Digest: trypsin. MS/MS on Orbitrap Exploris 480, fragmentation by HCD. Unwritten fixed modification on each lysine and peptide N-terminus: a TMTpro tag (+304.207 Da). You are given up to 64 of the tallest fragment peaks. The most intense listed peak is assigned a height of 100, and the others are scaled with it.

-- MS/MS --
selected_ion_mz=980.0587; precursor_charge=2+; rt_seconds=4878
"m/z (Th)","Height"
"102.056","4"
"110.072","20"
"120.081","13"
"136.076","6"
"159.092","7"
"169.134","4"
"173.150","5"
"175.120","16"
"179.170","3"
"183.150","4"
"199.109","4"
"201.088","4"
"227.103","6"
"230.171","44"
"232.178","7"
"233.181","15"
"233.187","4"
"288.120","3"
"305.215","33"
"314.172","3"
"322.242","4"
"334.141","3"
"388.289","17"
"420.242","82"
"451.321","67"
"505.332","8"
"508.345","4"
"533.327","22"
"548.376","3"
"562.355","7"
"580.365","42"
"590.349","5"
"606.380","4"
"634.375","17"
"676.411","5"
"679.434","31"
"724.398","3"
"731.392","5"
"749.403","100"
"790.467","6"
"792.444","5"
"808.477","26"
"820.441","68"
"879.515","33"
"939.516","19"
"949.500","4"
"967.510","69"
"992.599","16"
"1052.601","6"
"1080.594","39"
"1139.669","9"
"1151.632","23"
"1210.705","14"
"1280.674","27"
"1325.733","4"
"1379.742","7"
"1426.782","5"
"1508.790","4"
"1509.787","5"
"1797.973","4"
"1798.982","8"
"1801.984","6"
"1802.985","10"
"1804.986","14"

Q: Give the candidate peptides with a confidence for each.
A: DLTDAFLAEVEK (0.99)

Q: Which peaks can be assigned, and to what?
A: {"y1 +K": 451.321, "y2 +E": 580.365, "y3 +V": 679.434, "y4 +E": 808.477, "y5 +A": 879.515, "y6 +L": 992.599, "y7 +F": 1139.669, "y8 +A": 1210.705, "y9 +D": 1325.733, "y10 +T": 1426.782, "b1 +D": 420.242, "b2 +L": 533.327, "b3 +T": 634.375, "b4 +D": 749.403, "b5 +A": 820.441, "b6 +F": 967.510, "b7 +L": 1080.594, "b8 +A": 1151.632, "b9 +E": 1280.674, "b10 +V": 1379.742, "b11 +E": 1508.790, "y2-H2O": 562.355, "y4-H2O": 790.467, "b4-H2O": 731.392, "b6-H2O": 949.500, "a2": 505.332, "a3": 606.380, "a5": 792.444, "a6": 939.516, "a7": 1052.601, "internal-AE": 201.088, "internal-TDA": 288.120, "internal-LAE": 314.172, "internal-DAF": 334.141, "immonium E": 102.056, "immonium F": 120.081, "cleaved tag": 305.215, "b11 13C": 1509.787}

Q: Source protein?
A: Cytochrome P450 2D26 (Cyp2d26, Q8CIM7), residues 273 to 284; it is shared, with other genes numbering 1.

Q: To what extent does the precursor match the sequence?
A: Calculated m/z 980.0502 implies an error of +8.7 ppm.

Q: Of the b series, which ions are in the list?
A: b1, b2, b3, b4, b5, b6, b7, b8, b9, b10 and b11.

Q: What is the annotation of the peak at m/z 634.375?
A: The annotation at m/z 634.375 is b3, which stands for the first 3 residues (DLT), charge 1+.